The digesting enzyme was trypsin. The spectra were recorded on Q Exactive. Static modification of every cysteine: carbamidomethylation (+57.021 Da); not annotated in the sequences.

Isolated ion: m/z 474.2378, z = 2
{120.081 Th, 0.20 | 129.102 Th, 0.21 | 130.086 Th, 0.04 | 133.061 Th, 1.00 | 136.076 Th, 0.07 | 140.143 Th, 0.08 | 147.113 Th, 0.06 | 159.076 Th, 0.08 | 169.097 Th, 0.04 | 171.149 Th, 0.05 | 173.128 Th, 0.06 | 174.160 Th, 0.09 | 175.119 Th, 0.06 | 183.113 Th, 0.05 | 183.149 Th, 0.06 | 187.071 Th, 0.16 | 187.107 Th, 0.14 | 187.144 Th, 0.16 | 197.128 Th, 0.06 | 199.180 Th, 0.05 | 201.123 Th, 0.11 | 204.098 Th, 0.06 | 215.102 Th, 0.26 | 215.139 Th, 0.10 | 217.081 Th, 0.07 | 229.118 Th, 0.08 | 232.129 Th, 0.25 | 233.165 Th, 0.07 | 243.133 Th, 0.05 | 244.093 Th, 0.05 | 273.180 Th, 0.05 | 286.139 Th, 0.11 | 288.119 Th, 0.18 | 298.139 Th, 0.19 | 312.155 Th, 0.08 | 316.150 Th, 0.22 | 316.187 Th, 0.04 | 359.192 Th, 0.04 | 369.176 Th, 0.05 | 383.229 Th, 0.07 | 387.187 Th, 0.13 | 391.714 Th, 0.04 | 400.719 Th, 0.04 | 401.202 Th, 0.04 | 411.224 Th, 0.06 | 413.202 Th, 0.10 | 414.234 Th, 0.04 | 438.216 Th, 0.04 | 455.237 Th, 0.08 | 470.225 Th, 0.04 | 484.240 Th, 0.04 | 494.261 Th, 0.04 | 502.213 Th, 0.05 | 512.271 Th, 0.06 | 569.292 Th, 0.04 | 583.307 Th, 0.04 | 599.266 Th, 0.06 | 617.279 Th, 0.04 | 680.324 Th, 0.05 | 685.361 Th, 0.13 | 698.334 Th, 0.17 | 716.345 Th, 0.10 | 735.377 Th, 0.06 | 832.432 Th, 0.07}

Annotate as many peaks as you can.
mz,ion
133.061,y1 +N
232.129,y2 +V
215.102,b2 +VD
316.150,b3 +T
716.345,b7
502.213,y5-NH3
298.139,b3-H2O
411.224,b4-H2O
512.271,b5-H2O
569.292,b6-H2O
698.334,b7-H2O
187.107,a2
286.139,internal GEV
288.119,internal TGE
316.187,internal TLT
387.187,internal TGEV
401.202,internal LTGE

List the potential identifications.
VDTLTGEVN, fairly high, 95%

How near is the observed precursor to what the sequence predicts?
Against the calculated m/z of 474.2376, the error is +0.3 ppm.

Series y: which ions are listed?
y1 and y2.

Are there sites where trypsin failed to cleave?
There are none.

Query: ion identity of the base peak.
That's y1 at m/z 133.061, in other words the last residue (N), charge 1+.